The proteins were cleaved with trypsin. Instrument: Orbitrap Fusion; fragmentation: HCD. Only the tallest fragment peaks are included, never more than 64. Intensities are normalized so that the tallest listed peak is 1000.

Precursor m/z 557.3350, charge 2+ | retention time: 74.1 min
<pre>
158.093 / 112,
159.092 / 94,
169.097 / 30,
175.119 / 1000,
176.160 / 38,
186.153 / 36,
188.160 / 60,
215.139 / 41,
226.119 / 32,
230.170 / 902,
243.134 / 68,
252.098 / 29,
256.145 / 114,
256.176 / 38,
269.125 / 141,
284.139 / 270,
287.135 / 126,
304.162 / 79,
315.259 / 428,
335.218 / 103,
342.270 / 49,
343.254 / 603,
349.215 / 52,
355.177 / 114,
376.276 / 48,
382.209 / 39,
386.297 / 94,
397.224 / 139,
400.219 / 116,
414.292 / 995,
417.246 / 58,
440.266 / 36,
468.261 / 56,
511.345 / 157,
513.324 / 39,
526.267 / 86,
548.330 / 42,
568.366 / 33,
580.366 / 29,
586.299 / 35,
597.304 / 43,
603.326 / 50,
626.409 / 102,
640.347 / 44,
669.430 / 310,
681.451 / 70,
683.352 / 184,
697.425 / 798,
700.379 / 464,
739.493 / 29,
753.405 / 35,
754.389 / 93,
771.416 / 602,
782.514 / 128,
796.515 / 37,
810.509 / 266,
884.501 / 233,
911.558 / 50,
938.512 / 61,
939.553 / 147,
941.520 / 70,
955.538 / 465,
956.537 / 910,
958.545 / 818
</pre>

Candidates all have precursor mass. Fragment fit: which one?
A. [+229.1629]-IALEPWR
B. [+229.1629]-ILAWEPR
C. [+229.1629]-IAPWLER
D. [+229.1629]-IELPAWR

Choose C, [+229.1629]-IAPWLER. How many b and y ions match? 6 for A, 4 for B, 12 for C and 4 for D.

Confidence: 99%
Fragment assignments: 175.119 y1 | 414.292 b2 | 230.170 whole tag | 697.425 b4 | 343.254 b1 | 771.416 y6 | 700.379 y5 | 315.259 a1 | 669.430 a4 | 284.139 PW internal | 810.509 b5 | 683.352 y5-NH3 | 511.345 b3 | 939.553 b6 | 397.224 PWL internal | 782.514 a5 | 287.135 y2-NH3 | 400.219 y3-NH3 | 256.145 PW-CO internal | 355.177 APW internal | 158.093 y1-NH3 | 386.297 a2 | 159.092 imm. W | 754.389 y6-NH3 | 526.267 PWLE internal | 304.162 y2 | 243.134 LE internal | 417.246 y3 | 468.261 APWL internal | 603.326 y4 | 911.558 a6 | 548.330 precursor-H2O++ | 215.139 LE-CO internal | 753.405 y6-H2O | 586.299 y4-NH3 | 169.097 AP internal